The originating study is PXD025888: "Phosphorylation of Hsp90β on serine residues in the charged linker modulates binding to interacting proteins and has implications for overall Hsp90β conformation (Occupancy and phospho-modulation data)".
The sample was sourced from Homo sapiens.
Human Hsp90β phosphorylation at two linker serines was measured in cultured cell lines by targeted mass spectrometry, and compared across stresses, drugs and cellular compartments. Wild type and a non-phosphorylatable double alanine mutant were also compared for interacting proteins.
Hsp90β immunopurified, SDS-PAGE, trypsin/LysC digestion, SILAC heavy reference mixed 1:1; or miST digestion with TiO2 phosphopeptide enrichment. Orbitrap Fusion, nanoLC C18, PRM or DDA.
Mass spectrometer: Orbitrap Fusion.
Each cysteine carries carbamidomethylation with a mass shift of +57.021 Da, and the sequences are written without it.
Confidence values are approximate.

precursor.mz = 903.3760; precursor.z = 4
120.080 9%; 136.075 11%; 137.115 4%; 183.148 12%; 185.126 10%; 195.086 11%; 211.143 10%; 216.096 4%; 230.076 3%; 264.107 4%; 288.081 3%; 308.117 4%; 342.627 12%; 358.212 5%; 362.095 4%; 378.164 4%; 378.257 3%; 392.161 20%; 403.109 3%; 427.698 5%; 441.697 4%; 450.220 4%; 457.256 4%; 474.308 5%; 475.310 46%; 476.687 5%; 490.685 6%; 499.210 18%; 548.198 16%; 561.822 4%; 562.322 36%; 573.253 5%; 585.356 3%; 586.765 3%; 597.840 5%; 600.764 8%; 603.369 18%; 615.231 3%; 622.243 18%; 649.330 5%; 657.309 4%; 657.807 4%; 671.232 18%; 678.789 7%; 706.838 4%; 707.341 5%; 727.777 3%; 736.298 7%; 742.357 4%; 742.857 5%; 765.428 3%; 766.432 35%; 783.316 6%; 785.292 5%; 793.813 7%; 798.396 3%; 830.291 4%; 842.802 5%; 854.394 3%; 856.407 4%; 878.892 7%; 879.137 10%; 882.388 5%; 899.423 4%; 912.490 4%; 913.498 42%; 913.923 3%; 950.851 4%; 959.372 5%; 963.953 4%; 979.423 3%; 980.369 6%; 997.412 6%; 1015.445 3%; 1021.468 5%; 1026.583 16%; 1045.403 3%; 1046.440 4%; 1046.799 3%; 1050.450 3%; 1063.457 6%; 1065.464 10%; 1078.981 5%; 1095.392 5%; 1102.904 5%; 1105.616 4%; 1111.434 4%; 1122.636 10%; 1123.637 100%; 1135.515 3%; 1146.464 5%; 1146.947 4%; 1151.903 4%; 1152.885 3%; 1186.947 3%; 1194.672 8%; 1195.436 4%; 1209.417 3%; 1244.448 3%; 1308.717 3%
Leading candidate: HGS[Phospho]SR[Label:13C(6)15N(4)]S[Phospho]VVDMDLDDTDDGDDNAPLFYQPGK[Label:13C(6)15N(2)]R[Label:13C(6)15N(4)] [0.55]; else HGSS[Phospho]R[Label:13C(6)15N(4)]S[Phospho]VVDMDLDDTDDGDDNAPLFYQPGK[Label:13C(6)15N(2)]R[Label:13C(6)15N(4)] [0.30]; else HGS[Phospho]S[Phospho]R[Label:13C(6)15N(4)]SVVDMDLDDTDDGDDNAPLFYQPGK[Label:13C(6)15N(2)]R[Label:13C(6)15N(4)] [0.10]
Same sequence; the site is what is uncertain.
Protein: E3 ubiquitin-protein ligase UBR5 (UBR5, O95071); Position in protein: 2481-2511; Measured neutral mass: 3609.475 Da
Fragment annotation under the best match: 185.126 = y1 +R[Label:13C(6)15N(4)], 378.257 = y3 +GK[Label:13C(6)15N(2)], 475.310 = y4 +P, 603.369 = y5 +Q, 766.432 = y6 +Y, 913.498 = y7 +F, 457.256 = y7++, 1026.583 = y8 +L, 1123.637 = y9 +P, 562.322 = y9++, 1194.672 = y10 +A, 597.840 = y10++, 1308.717 = y11 +N, 798.396 = y14++ +GDD, 963.953 = y17++ +TDD, 1021.468 = y18++ +D, 1078.981 = y19++ +D, 1135.515 = y20++ +L, 195.086 = b2 +HG, 615.231 = b5 +S[Phospho]SR[Label:13C(6)15N(4)], 308.117 = b5++, 980.369 = b8 +S[Phospho]VV, 490.685 = b8++, 1095.392 = b9 +D, 548.198 = b9++, 671.232 = b11++ +MD, 727.777 = b12++ +L, 785.292 = b13++ +D, 842.802 = b14++ +D, 950.851 = b16++ +TD, 1151.903 = b20++, 1244.448 = b22++ +NA, 264.107 = b3-H3PO4, 342.627 = b6-H3PO4++, 783.316 = b7-H3PO4, 392.161 = b7-H3PO4++, 882.388 = b8-H3PO4, 441.697 = b8-H3PO4++, 997.412 = b9-H3PO4, 499.210 = b9-H3PO4++, 1209.417 = b10-NH3, 622.243 = b11-H3PO4++, 678.789 = b12-H3PO4++, 736.298 = b13-H3PO4++, 793.813 = b14-H3PO4++, 959.372 = b17-H3PO4++, 1045.403 = b19-H3PO4++, 1102.904 = b20-H3PO4++, 1195.436 = b22-H3PO4++, 878.892 = parent-H3PO4++++, 183.148 = PL-CO internal, 211.143 = PL internal, 230.076 = DN internal, 288.081 = DDG internal, 358.212 = PLF internal, 362.095 = DMD internal, 403.109 = DDGD internal, 649.330 = PLFYQ internal, 120.080 = Imm-F, 136.075 = Imm-Y, 879.137 = parent-H3PO4++++ isotope